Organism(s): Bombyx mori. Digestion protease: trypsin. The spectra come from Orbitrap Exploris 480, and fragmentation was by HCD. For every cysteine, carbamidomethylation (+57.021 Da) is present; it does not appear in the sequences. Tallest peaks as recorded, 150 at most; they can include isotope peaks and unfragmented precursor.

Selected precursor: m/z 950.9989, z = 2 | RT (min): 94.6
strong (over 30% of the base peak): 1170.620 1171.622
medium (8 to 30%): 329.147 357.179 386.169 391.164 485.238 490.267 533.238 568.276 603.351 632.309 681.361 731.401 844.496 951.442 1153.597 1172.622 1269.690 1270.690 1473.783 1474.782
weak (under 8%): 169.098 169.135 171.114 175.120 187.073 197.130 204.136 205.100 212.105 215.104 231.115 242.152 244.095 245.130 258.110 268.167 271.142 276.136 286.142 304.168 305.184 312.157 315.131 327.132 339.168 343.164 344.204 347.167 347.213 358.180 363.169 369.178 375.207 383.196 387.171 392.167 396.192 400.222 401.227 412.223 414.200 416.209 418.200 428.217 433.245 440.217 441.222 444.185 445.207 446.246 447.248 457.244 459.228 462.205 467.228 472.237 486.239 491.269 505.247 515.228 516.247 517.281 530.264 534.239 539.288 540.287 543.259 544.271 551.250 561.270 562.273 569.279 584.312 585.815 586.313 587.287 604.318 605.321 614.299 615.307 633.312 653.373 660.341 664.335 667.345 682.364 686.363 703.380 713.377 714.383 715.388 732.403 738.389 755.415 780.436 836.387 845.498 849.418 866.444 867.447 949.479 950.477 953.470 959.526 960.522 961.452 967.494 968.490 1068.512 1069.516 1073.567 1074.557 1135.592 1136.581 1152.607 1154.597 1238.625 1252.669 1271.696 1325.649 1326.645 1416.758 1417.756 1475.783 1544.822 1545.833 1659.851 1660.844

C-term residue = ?
K (lysine).

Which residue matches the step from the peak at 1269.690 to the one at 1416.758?
A gap of 147.068 fits phenylalanine (F), residue mass 147.068.

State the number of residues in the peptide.
Peptide length = 19 residues.

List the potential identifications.
AAVDAGFVPNDLQIGQTGK, 99%

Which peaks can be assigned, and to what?
| m/z | ion |
|---|---|
| 169.135 | internal VP-CO |
| 171.114 | internal AV |
| 187.073 | internal DA |
| 197.130 | internal VP |
| 204.136 | y2 |
| 205.100 | internal GF |
| 212.105 | internal PN |
| 215.104 | internal VD |
| 242.152 | b3 |
| 244.095 | internal DAG |
| 276.136 | internal AGF |
| 286.142 | internal AVD |
| 304.168 | internal GFV |
| 305.184 | y3 |
| 327.132 | internal PND |
| 339.168 | b4-H2O |
| 343.164 | internal NDL |
| 357.179 | b4 |
| 358.180 | b4 isotope |
| 375.207 | internal AGFV |
| 391.164 | internal DAGF |
| 392.167 | internal DAGF isotope |
| 400.222 | a5 |
| 428.217 | b5 |
| 433.245 | y4 |
| 440.217 | internal PNDL |
| 441.222 | internal PNDL isotope |
| 457.244 | a6 |
| 467.228 | b6-H2O |
| 485.238 | b6 |
| 486.239 | b6 isotope |
| 490.267 | y5 |
| 491.269 | y5 isotope |
| 568.276 | internal PNDLQ |
| 569.279 | internal PNDLQ isotope |
| 585.815 | y11 2+ |
| 586.313 | y11 2+ isotope |
| 603.351 | y6 |
| 614.299 | b7-H2O |
| 615.307 | b7-H2O isotope |
| 632.309 | b7 |
| 633.312 | b7 isotope |
| 681.361 | internal PNDLQI |
| 682.364 | internal PNDLQI isotope |
| 714.383 | y7-NH3 |
| 715.388 | y7-NH3 isotope |
| 844.496 | y8 |
| 845.498 | y8 isotope |
| 959.526 | y9 |
| 960.522 | y9 isotope |
| 1073.567 | y10 |
| 1152.607 | y11-H2O |
| 1153.597 | y11-NH3 |
| 1154.597 | y11-NH3 isotope |
| 1170.620 | y11 |
| 1171.622 | y11 isotope |
| 1172.622 | y11 2nd isotope |
| 1252.669 | y12-NH3 |
| 1269.690 | y12 |
| 1270.690 | y12 isotope |
| 1271.696 | y12 2nd isotope |
| 1416.758 | y13 |
| 1417.756 | y13 isotope |
| 1473.783 | y14 |
| 1474.782 | y14 isotope |
| 1475.783 | y14 2nd isotope |
| 1544.822 | y15 |
| 1545.833 | y15 isotope |
| 1659.851 | y16 |
| 1660.844 | y16 isotope |

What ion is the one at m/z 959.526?
Assignment for m/z 959.526: y9, i.e. the last 9 residues (DLQIGQTGK), charge 1+.

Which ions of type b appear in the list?
b3, b4, b5, b6 and b7.